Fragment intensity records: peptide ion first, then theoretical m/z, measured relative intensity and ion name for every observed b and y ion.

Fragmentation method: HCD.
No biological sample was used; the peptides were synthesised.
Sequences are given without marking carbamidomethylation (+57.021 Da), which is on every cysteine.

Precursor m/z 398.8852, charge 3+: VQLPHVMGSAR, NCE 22
175.119 1 y1
228.134 37 b2
261.129 1 y5++
288.169 8 b5++
310.663 2 y6++
333.188 1 y3
337.703 6 b6++
341.218 2 b3
379.192 68 y7++
390.210 16 y4
427.719 76 y8++
484.261 100 y9++
521.250 30 y5
548.290 42 y10++
575.330 8 b5
620.318 16 y6
674.398 1 b6
757.377 7 y7
854.430 13 y8

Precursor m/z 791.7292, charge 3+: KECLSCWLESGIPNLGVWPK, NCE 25
147.113 5 y1
244.166 10 y2
258.145 2 b2
430.245 9 y3
455.761 51 y8++
482.704 5 b7++
512.303 3 y9++
529.313 1 y4
531.260 2 b4
539.246 5 b8++
586.335 5 y5
603.768 5 b9++
618.292 4 b5
647.284 3 b10++
648.851 2 y12++
675.794 11 b11++
699.419 3 y6
732.336 5 b12++
778.322 5 b6
813.462 3 y7
910.515 100 y8
964.402 10 b7
972.471 3 b17++
1023.599 5 y9
1077.486 7 b8
1080.620 8 y10
1167.652 8 y11
1206.528 4 b9
1296.695 4 y12
1350.582 20 b11
1463.666 12 b12

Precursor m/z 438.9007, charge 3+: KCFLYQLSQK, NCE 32
147.113 57 y1
238.147 2 y4++
275.171 15 y2
289.133 54 b2
356.678 3 b5++
362.203 81 y3
383.708 2 y6++
436.201 30 b3
475.287 70 y4
549.285 100 b4
603.346 25 y5
712.349 28 b5
766.409 8 y6
840.407 6 b6

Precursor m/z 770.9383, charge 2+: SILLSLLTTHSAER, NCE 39
175.119 19 y1
201.123 100 b2
304.162 3 y2
314.207 57 b3
375.199 4 y3
427.292 6 b4
457.738 3 y8++
462.231 13 y4
514.324 2 b5
557.796 3 y10++
599.290 14 y5
614.338 1 y11++
627.408 1 b6
670.880 1 y12++
700.337 15 y6
801.385 35 y7
914.469 34 y8
1027.553 18 y9
1114.585 45 y10
1227.669 18 y11
1340.753 7 y12

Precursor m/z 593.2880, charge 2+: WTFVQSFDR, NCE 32
175.119 22 y1
288.134 17 b2
290.146 4 y2
326.656 1 y5++
376.190 1 y6++
435.203 3 b3
437.214 7 y3
449.725 1 y7++
524.246 32 y4
534.271 2 b4
652.305 54 y5
751.373 50 y6
898.442 100 y7
999.489 45 y8

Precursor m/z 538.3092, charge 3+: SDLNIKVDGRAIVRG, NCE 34
203.066 15 b2
316.150 9 b3
331.209 1 y3
336.219 3 y6++
364.730 100 y7++
422.243 10 y8++
430.193 12 b4
471.778 20 y9++
515.330 4 y5
535.825 73 y10++
543.277 3 b5
592.367 44 y11++
649.389 67 y12++
705.931 22 y13++
728.453 3 y7
763.444 6 y14++
769.444 2 b14++
885.468 8 b8

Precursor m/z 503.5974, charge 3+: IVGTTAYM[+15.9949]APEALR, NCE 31
175.119 8 y1
213.160 13 b2
270.181 1 b3
288.203 3 y2
293.171 32 y5++
328.690 2 y6++
359.240 16 y3
402.208 1 y7++
483.739 3 y8++
488.283 14 y4
543.314 3 b6
585.336 100 y5
656.373 47 y6
706.377 4 b7
803.408 16 y7
966.471 7 y8
1037.508 3 y9

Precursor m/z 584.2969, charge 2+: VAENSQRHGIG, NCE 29
171.113 42 b2
246.145 4 y3
300.155 10 b3
377.701 2 y7++
383.204 13 y4
414.198 5 b4
434.723 25 y8++
461.728 27 b8++
490.239 100 b9++
499.244 59 y9++
534.763 85 y10++
539.305 14 y5
546.781 58 b10++
667.363 11 y6
754.395 26 y7
785.390 13 b7
868.438 32 y8
922.449 12 b8
979.470 7 b9
997.481 31 y9
1068.518 12 y10

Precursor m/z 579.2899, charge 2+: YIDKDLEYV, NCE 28
118.086 33 y1
277.155 18 b2
281.150 56 y2
392.182 7 b3
520.277 7 b4
635.304 11 b5
748.388 18 b6
766.398 5 y6
877.430 100 b7
881.425 55 y7
994.509 10 y8
1040.494 29 b8

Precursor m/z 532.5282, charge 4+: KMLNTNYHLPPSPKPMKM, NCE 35
150.058 100 y1
205.101 3 y3++
253.627 9 y4++
260.143 20 b2
278.153 47 y2
366.201 15 y6++
373.227 7 b3
409.194 11 y3
409.717 4 y7++
421.563 6 y11+++
458.243 18 y8++
487.270 9 b4
501.745 56 b8++
506.247 72 y4
506.770 79 y9++
558.287 51 b9++
563.312 4 y10++
606.813 20 b10++
617.320 6 b16+++
655.340 10 b11++
667.004 4 y17+++
698.856 10 b12++
702.360 8 b6
731.394 22 y6
818.426 8 y7
865.424 21 b7
877.939 11 y15++
915.479 16 y8
1002.483 6 b8
1012.532 29 y9
1115.567 17 b9

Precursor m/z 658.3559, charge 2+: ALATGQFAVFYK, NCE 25
147.113 13 y1
185.128 100 b2
256.166 37 b3
310.176 20 y2
357.213 16 b4
414.235 3 b5
451.742 1 y7++
457.245 37 y3
480.253 2 y8++
530.777 12 y9++
542.293 2 b6
556.313 16 y4
566.295 26 y10++
622.837 7 y11++
627.350 20 y5
689.362 4 b7
760.399 5 b8
774.419 37 y6
859.467 5 b9
902.477 16 y7
959.499 78 y8
1006.536 3 b10
1060.546 80 y9
1131.583 89 y10
1169.599 1 b11

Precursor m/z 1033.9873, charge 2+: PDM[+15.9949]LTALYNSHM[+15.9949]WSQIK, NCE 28
360.122 53 b3
473.206 23 b4
475.287 18 y4
574.254 31 b5
645.291 24 b6
758.375 23 b7
808.402 20 y6
904.393 29 b15++
921.439 20 b8
927.948 30 y15++
945.461 28 y7
960.935 24 b16++
1032.493 19 y8
1146.536 28 y9
1309.599 100 y10
1422.683 27 y11
1493.721 24 y12

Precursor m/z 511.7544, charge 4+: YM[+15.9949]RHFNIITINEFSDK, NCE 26
147.113 32 y1
262.140 14 y2
349.172 57 y3
370.167 6 y6++
398.203 7 b9+++
433.192 21 b6++
489.734 87 b7++
496.240 65 y4
546.276 53 b8++
590.316 46 y10++
596.800 100 b9++
625.283 36 y5
627.649 6 y15+++
647.338 5 y11++
653.342 25 b10++
710.364 33 b11++
739.326 58 y6
852.410 5 y7
978.461 5 b7